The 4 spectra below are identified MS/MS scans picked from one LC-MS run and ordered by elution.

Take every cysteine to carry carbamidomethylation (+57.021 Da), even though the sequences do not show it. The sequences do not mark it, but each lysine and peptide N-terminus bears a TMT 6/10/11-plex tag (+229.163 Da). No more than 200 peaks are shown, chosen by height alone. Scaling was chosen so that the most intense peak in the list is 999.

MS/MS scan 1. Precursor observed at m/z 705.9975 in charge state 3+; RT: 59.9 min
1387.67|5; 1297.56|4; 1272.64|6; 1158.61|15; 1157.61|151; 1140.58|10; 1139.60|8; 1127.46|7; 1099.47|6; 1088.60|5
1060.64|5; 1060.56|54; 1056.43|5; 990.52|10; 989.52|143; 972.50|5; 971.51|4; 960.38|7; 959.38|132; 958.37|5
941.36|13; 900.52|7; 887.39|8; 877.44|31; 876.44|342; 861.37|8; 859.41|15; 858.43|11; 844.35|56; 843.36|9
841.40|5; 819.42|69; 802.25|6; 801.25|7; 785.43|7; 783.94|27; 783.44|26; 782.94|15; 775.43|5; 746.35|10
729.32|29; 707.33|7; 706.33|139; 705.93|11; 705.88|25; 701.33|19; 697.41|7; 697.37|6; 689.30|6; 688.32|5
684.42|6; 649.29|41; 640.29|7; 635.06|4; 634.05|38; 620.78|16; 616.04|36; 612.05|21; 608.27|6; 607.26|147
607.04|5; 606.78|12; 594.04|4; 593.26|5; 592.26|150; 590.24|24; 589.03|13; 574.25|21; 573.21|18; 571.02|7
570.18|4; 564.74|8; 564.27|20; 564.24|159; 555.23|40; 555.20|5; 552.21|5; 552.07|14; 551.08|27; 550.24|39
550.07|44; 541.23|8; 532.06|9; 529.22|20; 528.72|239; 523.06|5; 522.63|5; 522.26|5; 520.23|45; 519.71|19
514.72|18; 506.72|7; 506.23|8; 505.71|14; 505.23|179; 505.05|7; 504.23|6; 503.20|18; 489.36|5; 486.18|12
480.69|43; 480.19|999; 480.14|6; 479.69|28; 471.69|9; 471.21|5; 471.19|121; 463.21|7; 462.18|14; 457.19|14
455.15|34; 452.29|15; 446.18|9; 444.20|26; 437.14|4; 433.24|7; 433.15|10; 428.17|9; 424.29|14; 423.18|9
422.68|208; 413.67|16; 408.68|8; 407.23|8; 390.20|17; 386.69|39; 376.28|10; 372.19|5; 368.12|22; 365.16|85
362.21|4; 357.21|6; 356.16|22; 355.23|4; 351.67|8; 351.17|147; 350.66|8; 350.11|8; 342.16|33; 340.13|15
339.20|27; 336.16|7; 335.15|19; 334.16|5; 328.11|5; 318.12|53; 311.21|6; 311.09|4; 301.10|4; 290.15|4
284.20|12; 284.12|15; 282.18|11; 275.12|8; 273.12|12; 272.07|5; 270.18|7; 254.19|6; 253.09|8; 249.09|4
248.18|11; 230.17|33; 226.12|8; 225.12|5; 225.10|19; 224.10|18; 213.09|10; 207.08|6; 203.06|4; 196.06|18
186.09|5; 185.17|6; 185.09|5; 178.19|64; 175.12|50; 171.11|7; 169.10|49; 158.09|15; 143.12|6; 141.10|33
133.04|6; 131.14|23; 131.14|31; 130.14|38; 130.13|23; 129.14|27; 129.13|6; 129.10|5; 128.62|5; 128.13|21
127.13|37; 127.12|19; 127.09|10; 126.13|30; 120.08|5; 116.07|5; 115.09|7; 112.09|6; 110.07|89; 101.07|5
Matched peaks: 101.07 = Imm-Q, 110.07 = Imm-H, 112.09 = Imm-R-NH3, 126.13 = reporter ion, 127.12 = reporter ion, 127.13 = reporter ion, 128.13 = reporter ion, 129.13 = reporter ion, 129.14 = reporter ion, 130.13 = reporter ion, 130.14 = reporter ion, 131.14 = reporter ion, 131.14 = reporter ion, 133.04 = Imm-C(cam), 141.10 = int(PA-CO), 143.12 = int(LG-CO), 158.09 = y1-NH3, 169.10 = int(PA), 171.11 = int(LG), 175.12 = y1, 185.09 = int(DP-CO), 186.09 = int(GQ), 213.09 = int(DP), 225.10 = int(SH), 230.17 = tag ion, 253.09 = int(HD), 270.18 = int(GLV), 273.12 = int(SGQ), 282.18 = int(PAL), 284.12 = int(DPA), 284.20 = int(LGL), 318.12 = y2-NH3, 328.11 = int(DDP), 335.15 = y2, 339.20 = int(PALG), 340.13 = int(DSH), 355.23 = int(ALGL), 356.16 = b4-H2O++, 357.21 = int(GLVS), 362.21 = a1, 365.16 = b4++, 368.12 = int(HDD), 372.19 = int(VSGQ), 390.20 = b1, 413.67 = b5-H2O++, 422.68 = b5++, 423.18 = b5++ isotope, 433.15 = int(SGQC), 446.18 = y3-NH3, 452.29 = int(PALGL), 455.15 = int(DSHD), 463.21 = y3, 471.19 = b6-H2O++, 471.69 = b6-H2O++ isotope, 480.19 = b6++, 480.69 = b6++ isotope, 503.20 = y4-NH3, 505.23 = b2, 506.23 = b2 isotope, 519.71 = b7-H2O++, 520.23 = y4, 528.72 = b7++, 529.22 = b7++ isotope, 555.23 = b8-H2O++, 564.24 = b8++, 564.27 = a3, 564.74 = b8++ isotope, 574.25 = b3-H2O, 590.24 = y5-NH3, 592.26 = b3, 593.26 = b3 isotope, 607.26 = y5, 608.27 = y5 isotope, 620.78 = b9++, 640.29 = b10-H2O++, 649.29 = b10++, 688.32 = y6-H2O, 689.30 = y6-NH3, 701.33 = a4, 729.32 = b4, 819.42 = y7, 844.35 = b5, 858.43 = y8-H2O, 859.41 = y8-NH3, 876.44 = y8, 877.44 = y8 isotope, 941.36 = b6-H2O, 959.38 = b6, 960.38 = b6 isotope, 971.51 = y9-H2O, 972.50 = y9-NH3, 989.52 = y9, 990.52 = y9 isotope, 1056.43 = b7, 1060.56 = y10, 1099.47 = a8, 1127.46 = b8, 1139.60 = y11-H2O, 1140.58 = y11-NH3, 1157.61 = y11, 1158.61 = y11 isotope, 1272.64 = y12, 1297.56 = b10, 1387.67 = y13
Suggested sequence: CDSHDDPALGLVSGQCR (confident, 99%)

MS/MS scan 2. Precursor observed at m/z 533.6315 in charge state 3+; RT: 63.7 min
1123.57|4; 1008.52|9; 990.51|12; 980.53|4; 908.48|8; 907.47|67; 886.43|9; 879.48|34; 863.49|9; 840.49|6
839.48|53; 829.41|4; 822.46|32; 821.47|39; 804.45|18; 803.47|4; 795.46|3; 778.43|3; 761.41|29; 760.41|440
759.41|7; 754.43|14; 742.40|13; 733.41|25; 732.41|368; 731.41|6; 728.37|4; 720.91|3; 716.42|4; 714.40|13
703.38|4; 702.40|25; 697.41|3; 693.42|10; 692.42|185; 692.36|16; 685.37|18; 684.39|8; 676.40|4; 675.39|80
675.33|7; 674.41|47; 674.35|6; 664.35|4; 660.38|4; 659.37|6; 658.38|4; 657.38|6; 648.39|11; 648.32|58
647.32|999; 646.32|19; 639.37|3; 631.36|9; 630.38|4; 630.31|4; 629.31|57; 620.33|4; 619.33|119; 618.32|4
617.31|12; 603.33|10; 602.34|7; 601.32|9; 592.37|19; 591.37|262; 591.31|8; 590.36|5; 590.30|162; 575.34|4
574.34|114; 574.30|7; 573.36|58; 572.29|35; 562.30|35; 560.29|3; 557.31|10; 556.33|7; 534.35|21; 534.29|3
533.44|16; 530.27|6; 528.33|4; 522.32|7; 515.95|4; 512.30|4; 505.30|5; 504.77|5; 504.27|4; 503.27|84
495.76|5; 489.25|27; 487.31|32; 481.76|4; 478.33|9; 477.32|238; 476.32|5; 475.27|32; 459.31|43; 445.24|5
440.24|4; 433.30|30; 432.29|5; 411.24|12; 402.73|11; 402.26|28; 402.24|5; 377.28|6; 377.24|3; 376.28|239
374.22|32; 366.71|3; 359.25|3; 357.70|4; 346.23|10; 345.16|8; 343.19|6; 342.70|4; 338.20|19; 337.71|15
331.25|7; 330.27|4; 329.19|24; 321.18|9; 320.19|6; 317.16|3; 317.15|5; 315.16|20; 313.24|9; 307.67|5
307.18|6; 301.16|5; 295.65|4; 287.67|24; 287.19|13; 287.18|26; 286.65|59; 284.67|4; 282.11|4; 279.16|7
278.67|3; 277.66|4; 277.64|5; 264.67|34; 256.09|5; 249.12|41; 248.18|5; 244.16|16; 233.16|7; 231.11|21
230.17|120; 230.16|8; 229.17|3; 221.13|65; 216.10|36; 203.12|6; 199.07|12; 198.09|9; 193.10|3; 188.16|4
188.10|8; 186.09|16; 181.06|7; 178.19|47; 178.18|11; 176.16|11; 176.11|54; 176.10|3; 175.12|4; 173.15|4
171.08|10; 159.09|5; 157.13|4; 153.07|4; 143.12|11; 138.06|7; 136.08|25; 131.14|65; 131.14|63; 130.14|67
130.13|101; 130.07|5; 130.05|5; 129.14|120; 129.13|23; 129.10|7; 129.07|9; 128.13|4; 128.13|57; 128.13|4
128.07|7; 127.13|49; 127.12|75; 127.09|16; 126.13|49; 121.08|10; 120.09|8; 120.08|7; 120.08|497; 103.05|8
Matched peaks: 120.08 = Imm-F, 121.08 = Imm-F isotope, 126.13 = reporter ion, 127.12 = reporter ion, 127.13 = reporter ion, 128.13 = reporter ion, 128.13 = reporter ion, 128.13 = reporter ion, 129.13 = reporter ion, 129.14 = reporter ion, 130.13 = reporter ion, 130.14 = reporter ion, 131.14 = reporter ion, 131.14 = reporter ion, 188.10 = int(TN-CO), 198.09 = int(TN-H2O), 216.10 = int(TN), 221.13 = int(FT-CO), 230.16 = y2-H2O++, 230.17 = tag ion, 231.11 = int(FT-H2O), 249.12 = int(FT), 287.18 = y3-H2O++, 287.19 = b1, 287.67 = y3-NH3++, 317.15 = int(TNT), 337.71 = y4-H2O++, 338.20 = y4-NH3++, 346.23 = a2, 359.25 = y1-NH3, 374.22 = b2, 376.28 = y1, 377.28 = y1 isotope, 411.24 = y5-H2O++, 459.31 = y2-H2O, 475.27 = a3, 477.32 = y2, 478.33 = y2 isotope, 503.27 = b3, 504.27 = b3 isotope, 505.30 = y7++, 562.30 = a4, 572.29 = b4-H2O, 573.36 = y3-H2O, 574.34 = y3-NH3, 575.34 = y3-NH3 isotope, 590.30 = b4, 591.31 = b4 isotope, 591.37 = y3, 592.37 = y3 isotope, 619.33 = a5, 620.33 = a5 isotope, 629.31 = b5-H2O, 630.31 = b5-H2O isotope, 647.32 = b5, 648.32 = b5 isotope, 674.41 = y4-H2O, 675.39 = y4-NH3, 676.40 = y4-NH3 isotope, 692.42 = y4, 693.42 = y4 isotope, 732.41 = a6, 733.41 = a6 isotope, 742.40 = b6-H2O, 760.41 = b6, 761.41 = b6 isotope, 821.47 = y5-H2O, 822.46 = y5-NH3, 839.48 = y5, 840.49 = y5 isotope, 879.48 = a7, 907.47 = b7, 908.48 = b7 isotope, 980.53 = a8, 990.51 = b8-H2O, 1008.52 = b8
Suggested sequence: GSESGIFTNTK (confident, 99%)

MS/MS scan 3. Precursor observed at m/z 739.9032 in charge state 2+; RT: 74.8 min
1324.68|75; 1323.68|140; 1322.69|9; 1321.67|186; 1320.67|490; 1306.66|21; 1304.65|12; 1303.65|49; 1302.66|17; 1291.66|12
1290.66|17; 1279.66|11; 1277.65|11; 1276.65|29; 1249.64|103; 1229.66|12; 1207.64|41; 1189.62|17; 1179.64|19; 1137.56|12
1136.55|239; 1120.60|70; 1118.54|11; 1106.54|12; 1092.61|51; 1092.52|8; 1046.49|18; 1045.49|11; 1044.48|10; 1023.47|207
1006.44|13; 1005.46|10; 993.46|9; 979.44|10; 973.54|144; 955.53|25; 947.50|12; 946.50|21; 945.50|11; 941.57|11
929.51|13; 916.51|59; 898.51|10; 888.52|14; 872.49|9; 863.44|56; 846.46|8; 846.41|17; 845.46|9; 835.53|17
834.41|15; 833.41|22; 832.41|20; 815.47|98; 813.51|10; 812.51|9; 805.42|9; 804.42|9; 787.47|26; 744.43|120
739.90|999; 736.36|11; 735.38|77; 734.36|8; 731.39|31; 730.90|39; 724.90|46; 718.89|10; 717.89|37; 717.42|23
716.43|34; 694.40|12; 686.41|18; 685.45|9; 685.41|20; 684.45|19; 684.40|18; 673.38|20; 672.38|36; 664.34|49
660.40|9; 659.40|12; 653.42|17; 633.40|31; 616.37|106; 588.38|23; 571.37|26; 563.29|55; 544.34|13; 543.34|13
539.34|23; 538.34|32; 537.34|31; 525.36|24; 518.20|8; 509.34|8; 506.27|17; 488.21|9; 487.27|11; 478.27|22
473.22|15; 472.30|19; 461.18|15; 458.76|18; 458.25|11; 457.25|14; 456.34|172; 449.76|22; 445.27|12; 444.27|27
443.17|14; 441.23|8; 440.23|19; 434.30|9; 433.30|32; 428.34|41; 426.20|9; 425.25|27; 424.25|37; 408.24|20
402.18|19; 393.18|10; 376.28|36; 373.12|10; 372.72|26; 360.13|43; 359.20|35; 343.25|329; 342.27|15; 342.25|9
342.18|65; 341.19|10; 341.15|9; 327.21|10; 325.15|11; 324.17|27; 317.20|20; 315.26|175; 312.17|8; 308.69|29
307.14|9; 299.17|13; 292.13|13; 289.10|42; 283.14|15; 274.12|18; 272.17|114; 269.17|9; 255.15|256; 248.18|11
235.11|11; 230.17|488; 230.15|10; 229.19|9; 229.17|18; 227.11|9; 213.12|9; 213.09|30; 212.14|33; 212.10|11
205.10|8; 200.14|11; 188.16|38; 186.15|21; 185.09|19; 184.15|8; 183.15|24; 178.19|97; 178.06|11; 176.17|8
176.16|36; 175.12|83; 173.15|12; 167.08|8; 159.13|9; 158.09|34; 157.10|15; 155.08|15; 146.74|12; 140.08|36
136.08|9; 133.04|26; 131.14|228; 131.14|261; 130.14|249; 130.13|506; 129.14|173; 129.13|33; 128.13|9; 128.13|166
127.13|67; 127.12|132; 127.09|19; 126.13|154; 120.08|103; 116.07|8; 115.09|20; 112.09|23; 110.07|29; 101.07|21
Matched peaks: 101.07 = Imm-Q, 112.09 = Imm-R-NH3, 120.08 = Imm-F, 126.13 = reporter ion, 127.12 = reporter ion, 127.13 = reporter ion, 128.13 = reporter ion, 128.13 = reporter ion, 129.13 = reporter ion, 129.14 = reporter ion, 130.13 = reporter ion, 130.14 = reporter ion, 131.14 = reporter ion, 131.14 = reporter ion, 133.04 = Imm-C(cam), 157.10 = int(SP-CO), 158.09 = y1-NH3, 167.08 = int(SP-H2O), 175.12 = y1, 185.09 = int(SP), 205.10 = int(GF), 230.17 = tag ion, 235.11 = int(FS), 255.15 = y2-NH3, 272.17 = y2, 274.12 = int(IC), 289.10 = int(CQ), 292.13 = int(GFS), 315.26 = a1, 341.19 = y3-H2O, 342.18 = y3-NH3, 343.25 = b1, 359.20 = y3, 360.13 = int(CQA), 393.18 = int(TGFS), 402.18 = int(ICQ), 428.34 = a2, 456.34 = b2, 461.18 = int(CQAT), 473.22 = int(ICQA), 506.27 = y4, 563.29 = y5, 588.38 = a3, 616.37 = b3, 664.34 = y6, 716.43 = a4, 730.90 = p-H2O++, 731.39 = p-NH3++, 735.38 = y7, 739.90 = p++, 744.43 = b4, 787.47 = a5, 815.47 = b5, 846.41 = y8-NH3, 863.44 = y8, 888.52 = a6, 898.51 = b6-H2O, 916.51 = b6, 955.53 = b7-H2O, 973.54 = b7, 1005.46 = y9-H2O, 1006.44 = y9-NH3, 1023.47 = y9, 1092.61 = a8, 1118.54 = y10-H2O, 1120.60 = b8, 1136.55 = y10, 1137.56 = y10 isotope, 1179.64 = a9, 1189.62 = b9-H2O, 1207.64 = b9
Suggested sequence: LICQATGFSPR (confident, 99%)
Probable second peptide in the scan: GHLFLQTDQPIYNPGQR (3+), giving 424.25 = b2, 457.25 = y4, 537.34 = b3, 684.40 = b4, 734.36 = y6

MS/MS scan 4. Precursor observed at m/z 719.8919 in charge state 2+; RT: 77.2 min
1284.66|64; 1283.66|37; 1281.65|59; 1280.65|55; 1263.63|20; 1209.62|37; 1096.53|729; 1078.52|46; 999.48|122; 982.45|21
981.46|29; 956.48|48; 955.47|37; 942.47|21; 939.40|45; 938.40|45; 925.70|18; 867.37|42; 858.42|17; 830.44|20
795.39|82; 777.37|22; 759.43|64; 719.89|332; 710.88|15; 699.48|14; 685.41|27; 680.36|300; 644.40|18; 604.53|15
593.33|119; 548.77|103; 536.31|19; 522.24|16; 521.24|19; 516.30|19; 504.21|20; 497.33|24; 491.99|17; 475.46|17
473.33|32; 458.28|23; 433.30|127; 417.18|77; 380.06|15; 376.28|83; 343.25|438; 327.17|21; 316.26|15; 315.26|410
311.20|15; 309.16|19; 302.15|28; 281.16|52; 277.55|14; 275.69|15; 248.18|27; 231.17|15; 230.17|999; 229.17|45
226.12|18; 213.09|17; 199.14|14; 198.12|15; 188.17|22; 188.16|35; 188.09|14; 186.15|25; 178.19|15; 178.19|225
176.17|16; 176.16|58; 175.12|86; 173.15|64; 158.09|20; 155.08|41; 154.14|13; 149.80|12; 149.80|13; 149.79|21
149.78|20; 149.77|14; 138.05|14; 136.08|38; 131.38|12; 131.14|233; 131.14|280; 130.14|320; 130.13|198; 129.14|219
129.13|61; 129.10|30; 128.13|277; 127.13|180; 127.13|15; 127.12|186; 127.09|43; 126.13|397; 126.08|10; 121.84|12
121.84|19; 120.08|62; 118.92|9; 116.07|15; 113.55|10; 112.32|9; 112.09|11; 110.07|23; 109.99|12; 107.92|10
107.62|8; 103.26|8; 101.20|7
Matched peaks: 120.08 = Imm-F, 126.13 = reporter ion, 127.09 = int(PG-CO), 127.12 = reporter ion, 127.13 = reporter ion, 127.13 = reporter ion, 128.13 = reporter ion, 129.13 = reporter ion, 129.14 = reporter ion, 130.13 = reporter ion, 130.14 = reporter ion, 131.14 = reporter ion, 131.14 = reporter ion, 155.08 = int(PG), 230.17 = tag ion, 231.17 = tag ion isotope, 302.15 = int(PGF), 315.26 = a1, 316.26 = a1 isotope, 343.25 = b1, 376.28 = y1, 417.18 = int(PGFD), 433.30 = y2, 497.33 = b3, 504.21 = int(PGFDS), 548.77 = y8++, 593.33 = y3, 644.40 = b4, 680.36 = y4, 710.88 = p-H2O++, 719.89 = p++, 759.43 = b5, 777.37 = y5-H2O, 795.39 = y5, 942.47 = y6, 981.46 = y7-H2O, 999.48 = y7, 1078.52 = y8-H2O, 1096.53 = y8
Suggested sequence: LPGFDSCGK (confident, 99%)

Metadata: This sample is of Homo sapiens origin. Proteolysis: trypsin. The peptide ions were fragmented by HCD; the mass spectrometer was Q Exactive.